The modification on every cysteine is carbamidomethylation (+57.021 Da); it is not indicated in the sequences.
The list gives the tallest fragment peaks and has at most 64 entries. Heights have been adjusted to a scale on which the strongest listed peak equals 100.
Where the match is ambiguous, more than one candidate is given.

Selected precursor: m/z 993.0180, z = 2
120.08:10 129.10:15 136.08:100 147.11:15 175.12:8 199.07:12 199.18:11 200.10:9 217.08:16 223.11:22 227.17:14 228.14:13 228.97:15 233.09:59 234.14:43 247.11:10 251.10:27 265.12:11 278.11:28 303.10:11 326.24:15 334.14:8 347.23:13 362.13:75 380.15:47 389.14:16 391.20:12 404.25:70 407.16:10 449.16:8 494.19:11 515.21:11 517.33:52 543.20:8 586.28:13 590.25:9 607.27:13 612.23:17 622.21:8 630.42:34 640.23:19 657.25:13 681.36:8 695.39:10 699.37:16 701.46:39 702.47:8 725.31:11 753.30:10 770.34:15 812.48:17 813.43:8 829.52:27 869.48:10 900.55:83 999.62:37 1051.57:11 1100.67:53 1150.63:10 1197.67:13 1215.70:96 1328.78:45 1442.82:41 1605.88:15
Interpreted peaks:
mz,ion
147.11,y1 +K
234.14,y2 +S
347.23,y3 +L
404.25,y4 +G
517.33,y5 +L
630.42,y6 +L
701.46,y7 +A
829.52,y8 +Q
900.55,y9 +A
999.62,y10 +V
1100.67,y11 +T
1215.70,y12 +D
1328.78,y13 +L
1442.82,y14 +N
1605.88,y15 +Y
251.10,b2 +YS
380.15,b3 +E
657.25,b5 +YN
770.34,b6 +L
129.10,y1-H2O
233.09,b2-H2O
362.13,b3-H2O
640.23,b5-NH3
753.30,b6-NH3
223.11,a2
199.07,internal SE-H2O
199.18,internal LL-CO
200.10,internal AQ
217.08,internal SE
227.17,internal LL
228.14,internal NL
278.11,internal YN
389.14,internal EYN-H2O
391.20,internal YNL
407.16,internal EYN
494.19,internal SEYN
136.08,immonium Y
Peptide call: YSEYNLDTVAQALLGLSK
Certainty: 0.99
PTMs: none
Error: +3.1 ppm
Bond coverage: 16 of 17
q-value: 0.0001
Measured neutral mass: 1984.021 Da

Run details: Conditions of this sample: organism: Metallosphaera javensis; material: whole cells; treatment: none (host monoculture). Digestion enzyme: trypsin. MS2 spectra: HCD, acquired on Orbitrap Exploris 480.